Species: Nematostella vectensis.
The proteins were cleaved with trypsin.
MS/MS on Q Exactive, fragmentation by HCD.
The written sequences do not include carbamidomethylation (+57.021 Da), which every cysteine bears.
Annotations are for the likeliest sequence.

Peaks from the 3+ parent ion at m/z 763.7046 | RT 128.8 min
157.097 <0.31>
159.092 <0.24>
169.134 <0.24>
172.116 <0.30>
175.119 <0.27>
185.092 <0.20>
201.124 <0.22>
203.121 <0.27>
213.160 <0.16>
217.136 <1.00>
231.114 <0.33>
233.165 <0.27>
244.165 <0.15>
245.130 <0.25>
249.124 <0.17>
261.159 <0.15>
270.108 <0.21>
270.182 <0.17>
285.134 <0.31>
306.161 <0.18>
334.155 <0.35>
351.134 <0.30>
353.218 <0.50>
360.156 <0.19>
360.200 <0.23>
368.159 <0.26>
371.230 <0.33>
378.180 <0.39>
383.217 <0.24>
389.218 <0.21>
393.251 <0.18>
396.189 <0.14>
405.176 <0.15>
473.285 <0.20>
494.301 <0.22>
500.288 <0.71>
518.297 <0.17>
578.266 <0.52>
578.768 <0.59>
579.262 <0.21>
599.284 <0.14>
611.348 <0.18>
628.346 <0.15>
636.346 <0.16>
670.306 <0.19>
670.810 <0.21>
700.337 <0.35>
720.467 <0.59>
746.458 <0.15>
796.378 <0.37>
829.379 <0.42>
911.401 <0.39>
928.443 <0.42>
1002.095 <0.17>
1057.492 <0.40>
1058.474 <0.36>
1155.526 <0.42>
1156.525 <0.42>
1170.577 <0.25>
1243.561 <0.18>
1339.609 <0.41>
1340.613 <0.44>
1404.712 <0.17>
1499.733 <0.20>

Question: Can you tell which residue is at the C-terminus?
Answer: Residue: arginine (R).

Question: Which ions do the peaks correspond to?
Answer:
y1 +R	175.12
y3 +HA	383.22
y5 +TD	599.28
y6 +T	700.34
y7 +E	829.38
y8 +V	928.44
y9 +E	1057.49
y10 +L	1170.58
y13 +TDL	1499.73
b2 +ML	245.13
a2	217.14
int. GPD	270.11

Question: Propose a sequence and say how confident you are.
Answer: MLGPDYITDLLEVETTDHAR - 99%

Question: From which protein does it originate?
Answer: Major vault protein (NEMVEDRAFT_v1g238247, A7RH80), residues 596 to 615.

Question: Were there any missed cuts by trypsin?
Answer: No, none.

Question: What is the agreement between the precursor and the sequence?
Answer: The m/z should be 763.7071 in theory, so the error is -3.3 ppm.